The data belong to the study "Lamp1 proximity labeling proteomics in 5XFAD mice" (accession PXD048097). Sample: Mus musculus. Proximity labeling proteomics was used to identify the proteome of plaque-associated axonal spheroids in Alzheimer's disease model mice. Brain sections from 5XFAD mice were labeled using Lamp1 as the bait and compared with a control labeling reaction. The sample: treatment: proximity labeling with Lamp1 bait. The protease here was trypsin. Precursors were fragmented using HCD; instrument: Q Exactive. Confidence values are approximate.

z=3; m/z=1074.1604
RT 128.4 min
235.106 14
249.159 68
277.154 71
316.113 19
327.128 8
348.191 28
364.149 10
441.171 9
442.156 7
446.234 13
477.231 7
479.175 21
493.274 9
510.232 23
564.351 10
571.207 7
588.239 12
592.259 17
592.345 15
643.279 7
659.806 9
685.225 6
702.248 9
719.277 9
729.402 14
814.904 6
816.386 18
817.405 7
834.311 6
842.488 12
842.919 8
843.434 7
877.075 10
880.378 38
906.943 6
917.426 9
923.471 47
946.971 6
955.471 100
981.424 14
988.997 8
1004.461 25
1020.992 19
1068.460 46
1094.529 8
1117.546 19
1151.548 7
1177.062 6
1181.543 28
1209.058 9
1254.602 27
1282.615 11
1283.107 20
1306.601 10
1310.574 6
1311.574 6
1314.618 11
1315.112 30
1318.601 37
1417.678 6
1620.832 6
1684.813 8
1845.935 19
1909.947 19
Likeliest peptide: IYAEDPDN(deam)NFMPGAGPLVHLSTPSADM(ox)STR
Confidence in the match: 0.75
Next best: IYAEDPDNNFMPGAGPLVHLSTPSADM(ox)STR as its M+1 isotope 0.15; IYAEDPDNN(deam)FMPGAGPLVHLSTPSADM(ox)STR 0.10
From protein: Methylcrotonoyl-CoA carboxylase subunit alpha, mitochondrial (Mccc1, Q99MR8)
Precursor neutral mass: 3219.459 Da
Peak assignments (top candidate): internal YA = 235.106, a2 = 249.159, b2 = 277.154, internal AED = 316.113, b3 = 348.191, internal YAE = 364.149, internal PDN(deam)N = 442.156, y4-CH4SO = 446.234, b4 = 477.231, internal YAED = 479.175, internal PGAGPL = 493.274, y4 = 510.232, b5 = 592.259, y12++ = 659.806, y8-CH4SO = 816.386, y16++ = 842.919, y8 = 880.378, y18++ = 906.943, y9-CH4SO = 917.426, y19-CH4SO++ = 923.471, y19-NH3++ = 946.971, y19++ = 955.471, y9 = 981.424, y20-CH4SO++ = 988.997, y10-CH4SO = 1004.461, y20++ = 1020.992, y10 = 1068.460, y21++ = 1094.529, y11-CH4SO = 1117.546, y22++ = 1151.548, y23-CH4SO++ = 1177.062, y11 = 1181.543, y23++ = 1209.058, y12-CH4SO = 1254.602, y25-CH4SO++ = 1283.107, y25-NH3++ = 1306.601, y25++ = 1315.112, y12 = 1318.601, y13 = 1417.678, y16-CH4SO = 1620.832, y16 = 1684.813, y19-CH4SO = 1845.935, y19 = 1909.947